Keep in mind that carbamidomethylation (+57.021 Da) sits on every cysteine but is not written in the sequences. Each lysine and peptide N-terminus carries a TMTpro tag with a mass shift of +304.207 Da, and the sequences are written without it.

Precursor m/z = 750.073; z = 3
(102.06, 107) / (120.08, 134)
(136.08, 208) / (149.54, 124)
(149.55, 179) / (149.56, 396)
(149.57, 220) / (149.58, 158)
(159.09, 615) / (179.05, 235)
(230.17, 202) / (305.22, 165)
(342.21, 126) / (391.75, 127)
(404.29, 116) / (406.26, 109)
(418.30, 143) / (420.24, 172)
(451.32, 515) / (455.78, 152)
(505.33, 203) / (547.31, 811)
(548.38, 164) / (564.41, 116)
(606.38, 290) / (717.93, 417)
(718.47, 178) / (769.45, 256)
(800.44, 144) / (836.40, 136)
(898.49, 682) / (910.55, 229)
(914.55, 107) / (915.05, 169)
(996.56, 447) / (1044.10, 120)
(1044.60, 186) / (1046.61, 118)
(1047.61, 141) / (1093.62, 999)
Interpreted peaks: y7 800.44 | y9 +PV 996.56 | y10 +P 1093.62 | y10++ 547.31 | b1 +T 406.26 | b2 +V 505.33 | b3 +T 606.38 | b4 +Y 769.45 | b5 +E 898.49 | y3-NH3 342.21 | E immonium 102.06 | Y immonium 136.08 | W immonium 159.09 | cleaved tag 305.22
Matches: {"TVTYEWAPPVQNQALAR": "firm"}
Calculated mass: 2247.1973 Da
Share of listed intensity explained: 51%
Bonds covered: 8 of 16
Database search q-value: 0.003
From protein: Testin (Tes, P47226)
Position in protein: 113-129
Observed mass: 2247.197 Da
Peptide ends: one end was not made by the enzyme

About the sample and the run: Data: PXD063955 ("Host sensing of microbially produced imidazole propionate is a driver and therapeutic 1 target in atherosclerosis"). Sample origin: Mus musculus. Proteins were proteolysed with trypsin. Instrument: Orbitrap Fusion (fragmentation by HCD).